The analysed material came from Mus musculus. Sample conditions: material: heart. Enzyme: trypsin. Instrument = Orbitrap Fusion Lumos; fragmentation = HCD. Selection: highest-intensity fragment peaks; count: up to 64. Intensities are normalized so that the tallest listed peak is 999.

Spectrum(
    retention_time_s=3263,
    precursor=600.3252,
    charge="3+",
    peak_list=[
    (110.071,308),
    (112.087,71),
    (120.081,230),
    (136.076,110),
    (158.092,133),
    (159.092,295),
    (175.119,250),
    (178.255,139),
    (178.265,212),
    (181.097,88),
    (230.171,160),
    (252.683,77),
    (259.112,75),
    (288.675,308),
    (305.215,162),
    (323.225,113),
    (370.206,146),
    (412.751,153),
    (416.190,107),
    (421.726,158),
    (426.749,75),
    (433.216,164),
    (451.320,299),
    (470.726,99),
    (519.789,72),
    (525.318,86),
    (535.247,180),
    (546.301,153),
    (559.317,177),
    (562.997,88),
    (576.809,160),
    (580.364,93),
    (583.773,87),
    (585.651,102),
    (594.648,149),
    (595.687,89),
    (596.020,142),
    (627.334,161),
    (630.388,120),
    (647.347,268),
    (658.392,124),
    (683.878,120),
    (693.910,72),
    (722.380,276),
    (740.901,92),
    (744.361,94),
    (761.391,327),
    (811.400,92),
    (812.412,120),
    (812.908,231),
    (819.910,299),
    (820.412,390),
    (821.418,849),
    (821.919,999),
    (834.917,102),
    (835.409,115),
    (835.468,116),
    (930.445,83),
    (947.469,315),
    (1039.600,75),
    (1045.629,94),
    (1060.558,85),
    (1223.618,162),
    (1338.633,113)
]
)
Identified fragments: {"112.09": "imm. R-NH3", "136.08": "imm. Y", "158.09": "y1-NH3", "159.09": "imm. W", "175.12": "y1", "288.68": "b2²⁺", "305.22": "intact tag", "370.21": "b3²⁺", "416.19": "y4-NH3", "426.75": "b4²⁺", "433.22": "y4", "519.79": "b5²⁺", "546.30": "y5", "559.32": "b2-NH3", "576.81": "b6²⁺", "594.65": "precursor-NH3³⁺", "627.33": "b7²⁺", "647.35": "y6", "683.88": "b8²⁺", "722.38": "b3-NH3", "740.90": "b9²⁺", "744.36": "y7-NH3", "761.39": "y7", "835.47": "b4-NH3", "930.45": "y8-NH3", "947.47": "y8", "1060.56": "y9", "1223.62": "y10", "1338.63": "y11"}
Top candidate: (tmtpro)-RDYIWNTLNSGR
Conf.: 0.99
Modified residues: a TMTpro tag on the N-terminus
Molecular formula: C73[13C]7H124N22[15N]2O23
Calculated monoisotopic mass: 1797.9447 Da
Bonds covered: 10 of 11
Protein: Citrate synthase, mitochondrial (Cs, Q9CZU6)